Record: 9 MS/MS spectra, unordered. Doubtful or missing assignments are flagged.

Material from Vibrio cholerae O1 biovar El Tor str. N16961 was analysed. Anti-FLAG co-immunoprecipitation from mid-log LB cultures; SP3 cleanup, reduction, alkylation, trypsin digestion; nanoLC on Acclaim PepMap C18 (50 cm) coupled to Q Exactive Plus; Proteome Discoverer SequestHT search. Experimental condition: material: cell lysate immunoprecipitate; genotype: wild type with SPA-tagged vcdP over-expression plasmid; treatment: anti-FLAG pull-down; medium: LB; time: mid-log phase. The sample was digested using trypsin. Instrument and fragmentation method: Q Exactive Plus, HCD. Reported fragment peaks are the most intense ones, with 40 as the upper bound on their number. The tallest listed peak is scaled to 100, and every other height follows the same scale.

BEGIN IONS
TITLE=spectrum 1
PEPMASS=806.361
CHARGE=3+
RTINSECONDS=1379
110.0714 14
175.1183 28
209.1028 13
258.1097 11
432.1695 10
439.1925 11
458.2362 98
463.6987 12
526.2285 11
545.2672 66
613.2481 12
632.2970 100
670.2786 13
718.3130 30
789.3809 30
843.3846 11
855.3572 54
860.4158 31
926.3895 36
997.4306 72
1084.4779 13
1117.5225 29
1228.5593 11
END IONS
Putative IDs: none found
Measured neutral mass: 2416.061 Da

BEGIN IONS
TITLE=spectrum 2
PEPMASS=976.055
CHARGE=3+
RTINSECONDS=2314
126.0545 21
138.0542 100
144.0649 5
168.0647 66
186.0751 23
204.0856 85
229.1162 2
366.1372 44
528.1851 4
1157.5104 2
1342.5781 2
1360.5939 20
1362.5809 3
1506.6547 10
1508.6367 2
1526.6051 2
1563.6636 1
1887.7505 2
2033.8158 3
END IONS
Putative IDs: no reliable match
Measured neutral mass: 2925.143 Da

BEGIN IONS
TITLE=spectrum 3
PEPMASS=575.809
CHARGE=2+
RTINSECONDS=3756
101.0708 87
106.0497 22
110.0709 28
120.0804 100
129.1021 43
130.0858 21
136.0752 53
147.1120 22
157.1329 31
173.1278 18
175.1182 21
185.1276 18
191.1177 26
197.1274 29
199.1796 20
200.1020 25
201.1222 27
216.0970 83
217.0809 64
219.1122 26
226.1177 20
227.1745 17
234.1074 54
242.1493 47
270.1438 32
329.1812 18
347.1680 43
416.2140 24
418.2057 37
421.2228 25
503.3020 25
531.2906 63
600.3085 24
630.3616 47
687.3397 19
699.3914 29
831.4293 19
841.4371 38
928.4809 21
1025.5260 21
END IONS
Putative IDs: {"FAQALVSSLQS": "95%"}
Formula: C51H83N13O17; Measured neutral mass: 1149.603 Da
Assignments: immonium Q = 101.0708; y1 = 106.0497; immonium F = 120.0804; AL-CO internal = 157.1329; SL-CO internal = 173.1278; AL internal = 185.1276; a2 = 191.1177; AQ internal = 200.1020; SL internal = 201.1222; y2-H2O = 216.0970; y2-NH3 = 217.0809; b2 = 219.1122; y2 = 234.1074; LQ internal = 242.1493; y3-H2O = 329.1812; b3 = 347.1680; y4-H2O = 416.2140; b4 = 418.2057; b5 = 531.2906; b6 = 630.3616

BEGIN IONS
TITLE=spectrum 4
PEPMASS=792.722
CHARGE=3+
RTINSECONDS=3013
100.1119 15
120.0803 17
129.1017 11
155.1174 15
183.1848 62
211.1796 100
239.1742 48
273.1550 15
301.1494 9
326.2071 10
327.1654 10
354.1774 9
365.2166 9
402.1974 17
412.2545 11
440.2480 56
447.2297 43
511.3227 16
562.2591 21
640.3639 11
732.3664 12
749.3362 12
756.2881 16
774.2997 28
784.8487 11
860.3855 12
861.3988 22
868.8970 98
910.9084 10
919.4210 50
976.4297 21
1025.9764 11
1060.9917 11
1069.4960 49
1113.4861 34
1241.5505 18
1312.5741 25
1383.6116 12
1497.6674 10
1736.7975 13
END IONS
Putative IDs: no peptide assigned
Measured neutral mass: 2375.144 Da

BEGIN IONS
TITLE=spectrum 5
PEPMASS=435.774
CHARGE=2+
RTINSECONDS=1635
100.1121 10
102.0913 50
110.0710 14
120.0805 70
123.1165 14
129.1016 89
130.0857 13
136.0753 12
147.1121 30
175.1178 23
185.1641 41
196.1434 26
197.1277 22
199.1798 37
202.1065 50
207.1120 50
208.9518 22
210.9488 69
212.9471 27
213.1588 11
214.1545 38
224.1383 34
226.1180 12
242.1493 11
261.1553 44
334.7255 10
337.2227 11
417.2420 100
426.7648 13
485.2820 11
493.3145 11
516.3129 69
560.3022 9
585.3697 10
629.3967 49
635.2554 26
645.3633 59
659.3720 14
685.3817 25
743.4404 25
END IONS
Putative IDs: {"VAAIALANK": "65%"}
Measured neutral mass: 869.533 Da
Assignments: y1-H2O = 129.1016; y1-NH3 = 130.0857; y1 = 147.1121; a3 = 214.1545; b3-H2O = 224.1383; b3 = 242.1493; y2 = 261.1553; b4-H2O = 337.2227; precursor-H2O(2+) = 426.7648; y5 = 516.3129; y6 = 629.3967

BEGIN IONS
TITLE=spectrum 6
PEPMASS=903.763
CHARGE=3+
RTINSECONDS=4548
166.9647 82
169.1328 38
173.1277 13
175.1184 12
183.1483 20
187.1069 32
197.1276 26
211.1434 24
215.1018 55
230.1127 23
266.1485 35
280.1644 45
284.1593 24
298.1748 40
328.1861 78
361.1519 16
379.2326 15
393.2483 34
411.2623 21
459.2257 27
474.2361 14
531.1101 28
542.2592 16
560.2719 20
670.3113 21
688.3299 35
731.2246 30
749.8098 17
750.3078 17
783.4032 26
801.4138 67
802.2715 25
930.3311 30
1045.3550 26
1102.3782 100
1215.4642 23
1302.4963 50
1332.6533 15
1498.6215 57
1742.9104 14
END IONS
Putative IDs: not identified
Measured neutral mass: 2708.267 Da

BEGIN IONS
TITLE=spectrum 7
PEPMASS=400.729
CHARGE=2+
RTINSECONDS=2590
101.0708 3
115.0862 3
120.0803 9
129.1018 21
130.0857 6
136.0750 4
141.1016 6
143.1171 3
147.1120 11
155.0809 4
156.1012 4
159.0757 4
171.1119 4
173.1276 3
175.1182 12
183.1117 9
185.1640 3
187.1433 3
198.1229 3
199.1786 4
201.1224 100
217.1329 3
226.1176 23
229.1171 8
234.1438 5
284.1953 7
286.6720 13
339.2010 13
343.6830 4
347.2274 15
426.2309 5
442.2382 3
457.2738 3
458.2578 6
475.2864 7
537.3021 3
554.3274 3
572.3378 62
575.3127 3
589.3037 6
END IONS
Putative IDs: {"DLPQLSK": "90%"}
Formula: C35H61N9O12; Measured neutral mass: 799.443 Da
Assignments: immonium Q = 101.0708; y1-H2O = 129.1018; y1-NH3 = 130.0857; y1 = 147.1120; PQ-CO internal = 198.1229; a2 = 201.1224; PQ internal = 226.1176; b2 = 229.1171; y2 = 234.1438; y5(2+) = 286.6720; LPQ internal = 339.2010; y3 = 347.2274; PQLS internal = 426.2309; y4-H2O = 457.2738; y4-NH3 = 458.2578; y4 = 475.2864; y5-H2O = 554.3274; y5 = 572.3378

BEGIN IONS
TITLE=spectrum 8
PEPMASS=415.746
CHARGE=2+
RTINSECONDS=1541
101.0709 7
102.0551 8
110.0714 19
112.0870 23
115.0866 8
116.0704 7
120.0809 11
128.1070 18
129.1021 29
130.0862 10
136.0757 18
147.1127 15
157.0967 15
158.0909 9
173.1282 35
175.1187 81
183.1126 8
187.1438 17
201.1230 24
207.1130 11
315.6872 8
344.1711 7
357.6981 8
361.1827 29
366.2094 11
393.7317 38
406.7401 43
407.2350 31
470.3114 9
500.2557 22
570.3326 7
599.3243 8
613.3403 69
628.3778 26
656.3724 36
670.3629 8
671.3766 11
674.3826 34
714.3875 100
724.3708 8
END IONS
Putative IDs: {"VTLRGER": "60%"}
Measured neutral mass: 829.477 Da
Assignments: immonium E = 102.0551; immonium R-NH3 = 112.0870; y1-NH3 = 158.0909; a2 = 173.1282; y1 = 175.1187; b2-H2O = 183.1126; b2 = 201.1230; y5(2+) = 315.6872; y6-NH3(2+) = 357.6981; y3 = 361.1827; y6(2+) = 366.2094; precursor-H2O(2+) = 406.7401; precursor-NH3(2+) = 407.2350; b4 = 470.3114; y4-NH3 = 500.2557; y5-NH3 = 613.3403; a6 = 628.3778; b6 = 656.3724; y6-NH3 = 714.3875

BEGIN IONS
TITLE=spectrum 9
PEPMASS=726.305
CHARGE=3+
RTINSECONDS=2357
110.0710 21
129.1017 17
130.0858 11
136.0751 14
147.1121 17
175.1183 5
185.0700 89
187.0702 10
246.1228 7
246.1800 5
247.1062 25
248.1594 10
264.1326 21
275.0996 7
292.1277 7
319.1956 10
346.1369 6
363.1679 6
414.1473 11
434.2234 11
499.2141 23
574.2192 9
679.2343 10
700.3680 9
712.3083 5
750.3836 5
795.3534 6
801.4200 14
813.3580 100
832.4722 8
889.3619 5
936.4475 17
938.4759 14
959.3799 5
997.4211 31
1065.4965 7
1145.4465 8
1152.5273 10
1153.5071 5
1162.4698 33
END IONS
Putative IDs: no peptide assigned
Measured neutral mass: 2175.893 Da